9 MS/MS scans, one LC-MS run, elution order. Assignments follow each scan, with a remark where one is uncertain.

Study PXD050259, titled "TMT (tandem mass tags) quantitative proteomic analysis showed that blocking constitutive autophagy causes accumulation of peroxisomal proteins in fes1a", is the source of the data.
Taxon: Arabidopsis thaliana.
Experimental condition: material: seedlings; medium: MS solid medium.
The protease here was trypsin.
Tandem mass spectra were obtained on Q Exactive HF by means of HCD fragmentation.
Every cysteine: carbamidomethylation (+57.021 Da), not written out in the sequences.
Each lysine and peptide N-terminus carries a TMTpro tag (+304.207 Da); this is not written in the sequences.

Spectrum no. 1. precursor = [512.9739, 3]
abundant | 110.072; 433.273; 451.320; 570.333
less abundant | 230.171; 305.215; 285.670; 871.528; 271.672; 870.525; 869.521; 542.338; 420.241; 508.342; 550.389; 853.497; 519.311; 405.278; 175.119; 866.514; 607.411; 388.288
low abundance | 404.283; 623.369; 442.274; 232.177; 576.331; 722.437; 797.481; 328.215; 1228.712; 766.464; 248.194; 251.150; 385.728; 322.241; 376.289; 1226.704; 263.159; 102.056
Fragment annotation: 110.072 -> immonium H; 433.273 -> b1; 451.320 -> y1; 570.333 -> b2; 305.215 -> cleaved tag; 285.670 -> b2^2; 542.338 -> a2; 420.241 -> b5-H2O^2; 550.389 -> y2; 853.497 -> y5; 405.278 -> a1; 766.464 -> y4; 251.150 -> internal HI; 385.728 -> b4^2; 102.056 -> immonium E
Rank 1: QHISSEVK via the M+1 peak 0.99
Theoretical neutral mass: 1534.8964 Da

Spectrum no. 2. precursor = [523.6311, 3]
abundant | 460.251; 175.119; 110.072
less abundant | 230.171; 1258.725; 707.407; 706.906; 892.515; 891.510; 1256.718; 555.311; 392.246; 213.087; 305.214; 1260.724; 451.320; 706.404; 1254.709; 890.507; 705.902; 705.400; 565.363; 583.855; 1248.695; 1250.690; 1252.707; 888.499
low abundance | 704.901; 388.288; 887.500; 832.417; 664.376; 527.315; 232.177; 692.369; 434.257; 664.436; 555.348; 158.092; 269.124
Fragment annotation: 110.072 -> immonium H; 555.311 -> b2; 392.246 -> b1; 305.214 -> cleaved tag; 451.320 -> y1; 565.363 -> y2; 664.376 -> a3; 527.315 -> a2; 692.369 -> b3; 664.436 -> y3
Rank 1: SYHPDVNK via the M+1 peak 0.85
Theoretical neutral mass: 1566.8651 Da

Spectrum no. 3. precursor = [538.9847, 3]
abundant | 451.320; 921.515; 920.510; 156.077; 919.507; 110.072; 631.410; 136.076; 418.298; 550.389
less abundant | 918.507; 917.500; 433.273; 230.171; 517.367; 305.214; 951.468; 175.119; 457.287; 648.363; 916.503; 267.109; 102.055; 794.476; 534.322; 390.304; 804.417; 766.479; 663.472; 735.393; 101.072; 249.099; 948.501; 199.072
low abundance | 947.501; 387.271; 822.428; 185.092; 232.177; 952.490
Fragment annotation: 451.320 -> y1; 550.389 -> y2; 433.273 -> b1; 305.214 -> cleaved tag; 951.468 -> b6; 648.363 -> b3; 102.055 -> immonium E; 534.322 -> b2; 804.417 -> b5-H2O; 663.472 -> y3; 735.393 -> b4; 101.072 -> immonium Q; 822.428 -> b5
Rank 1: QTNSSELVK via the M+1 peak 0.99
Theoretical neutral mass: 1612.9281 Da

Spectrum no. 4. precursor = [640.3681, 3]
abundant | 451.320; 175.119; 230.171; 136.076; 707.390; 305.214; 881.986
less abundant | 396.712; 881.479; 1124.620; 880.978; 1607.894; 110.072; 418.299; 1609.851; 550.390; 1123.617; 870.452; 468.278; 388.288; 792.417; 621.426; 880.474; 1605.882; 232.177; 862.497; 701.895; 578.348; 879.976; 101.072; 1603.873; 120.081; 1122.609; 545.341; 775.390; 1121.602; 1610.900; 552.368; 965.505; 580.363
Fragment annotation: 175.119 -> y1; 136.076 -> immonium Y; 305.214 -> cleaved tag; 701.895 -> b7^2; 101.072 -> immonium Q; 965.505 -> y8
Rank 1: SKEYTQGLVER via the M+1 peak 0.60

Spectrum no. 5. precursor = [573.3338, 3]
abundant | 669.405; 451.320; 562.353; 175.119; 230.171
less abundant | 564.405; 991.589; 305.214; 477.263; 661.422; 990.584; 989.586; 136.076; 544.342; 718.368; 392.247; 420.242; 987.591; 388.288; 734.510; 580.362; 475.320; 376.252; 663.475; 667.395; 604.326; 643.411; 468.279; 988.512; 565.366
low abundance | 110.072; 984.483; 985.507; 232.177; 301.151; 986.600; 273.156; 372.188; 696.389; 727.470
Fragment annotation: 451.320 -> y1; 562.353 -> b3; 305.214 -> cleaved tag; 661.422 -> b4; 544.342 -> b3-H2O; 580.362 -> y2; 475.320 -> b2; 376.252 -> b1; 667.395 -> y3; 643.411 -> b4-H2O
Rank 1: AVSVVDSSSEK via the M+2 peak 0.99
Theoretical neutral mass: 1714.9598 Da

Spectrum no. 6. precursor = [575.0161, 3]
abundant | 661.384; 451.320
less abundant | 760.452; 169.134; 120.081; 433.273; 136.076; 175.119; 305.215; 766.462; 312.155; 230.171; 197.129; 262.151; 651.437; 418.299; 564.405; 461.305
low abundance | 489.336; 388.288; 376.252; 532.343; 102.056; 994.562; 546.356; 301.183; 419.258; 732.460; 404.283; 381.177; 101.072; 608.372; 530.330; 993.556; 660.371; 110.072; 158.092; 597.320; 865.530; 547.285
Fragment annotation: 661.384 -> b3; 451.320 -> y1; 760.452 -> b4; 169.134 -> internal VP-CO; 433.273 -> b1; 305.215 -> cleaved tag; 766.462 -> y4; 312.155 -> internal DVP; 197.129 -> internal VP; 651.437 -> y3; 564.405 -> y2; 546.356 -> b2; 732.460 -> a4; 101.072 -> immonium Q; 865.530 -> y5
Rank 1: QLDVPVDSLK via the M+1 peak 0.99
Theoretical neutral mass: 1721.0220 Da

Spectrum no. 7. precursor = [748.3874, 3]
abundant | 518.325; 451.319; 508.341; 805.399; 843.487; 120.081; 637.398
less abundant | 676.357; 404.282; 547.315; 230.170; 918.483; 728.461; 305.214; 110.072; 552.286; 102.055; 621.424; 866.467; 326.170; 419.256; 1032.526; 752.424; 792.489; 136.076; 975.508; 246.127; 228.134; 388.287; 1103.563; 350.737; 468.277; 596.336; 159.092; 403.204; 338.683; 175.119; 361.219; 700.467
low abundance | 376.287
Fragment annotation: 451.319 -> y1; 805.399 -> b4; 637.398 -> y2; 676.357 -> b3; 547.315 -> b2; 918.483 -> b5; 305.214 -> cleaved tag; 102.055 -> immonium E; 866.467 -> y4; 419.256 -> b1; 1032.526 -> b6; 752.424 -> y3; 1103.563 -> b7; 159.092 -> immonium W
Rank 1: NQEELNACLNDWK via the M+1 peak 0.99
Theoretical neutral mass: 2241.1345 Da

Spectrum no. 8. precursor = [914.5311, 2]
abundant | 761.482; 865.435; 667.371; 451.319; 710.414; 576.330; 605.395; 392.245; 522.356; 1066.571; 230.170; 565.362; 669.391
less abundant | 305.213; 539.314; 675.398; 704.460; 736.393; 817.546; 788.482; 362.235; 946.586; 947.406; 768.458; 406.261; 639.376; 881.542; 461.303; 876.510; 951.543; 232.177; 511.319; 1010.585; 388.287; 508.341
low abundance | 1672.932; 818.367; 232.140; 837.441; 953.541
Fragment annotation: 761.482 -> y5; 451.319 -> y1; 576.330 -> b3; 1066.571 -> b7; 565.362 -> y3; 305.213 -> cleaved tag; 675.398 -> b4; 788.482 -> b5; 362.235 -> b1; 461.303 -> b2; 876.510 -> y6; 951.543 -> b6; 508.341 -> y2
Rank 1: GVDVLYDPVGGK via the M+1 peak 0.99
Theoretical neutral mass: 1826.0435 Da

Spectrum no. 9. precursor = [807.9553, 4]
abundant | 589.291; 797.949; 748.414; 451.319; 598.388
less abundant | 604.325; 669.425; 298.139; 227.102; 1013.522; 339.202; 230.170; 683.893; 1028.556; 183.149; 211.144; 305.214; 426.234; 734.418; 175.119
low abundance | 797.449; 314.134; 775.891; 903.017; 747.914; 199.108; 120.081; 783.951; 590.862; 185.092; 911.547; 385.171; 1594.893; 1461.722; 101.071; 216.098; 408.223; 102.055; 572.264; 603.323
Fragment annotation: 797.949 -> b9^2; 748.414 -> b8^2; 451.319 -> y1; 598.388 -> y2; 669.425 -> y3; 298.139 -> internal PEA; 227.102 -> internal PE; 339.202 -> internal PLQ; 683.893 -> b7^2; 183.149 -> internal PL-CO; 211.144 -> internal PL; 305.214 -> cleaved tag; 426.234 -> internal PLQS; 314.134 -> internal SPE; 903.017 -> b11^2; 199.108 -> internal PE-CO; 120.081 -> immonium F; 590.862 -> b5^2; 185.092 -> internal SP; 911.547 -> y5; 385.171 -> internal SPEA; 1594.893 -> b9; 101.071 -> immonium Q; 216.098 -> internal QS; 102.055 -> immonium E
Rank 1: KSLNEGEEVPLQSPEAIEAFK via the M+1 peak 0.85
Theoretical neutral mass: 3226.7907 Da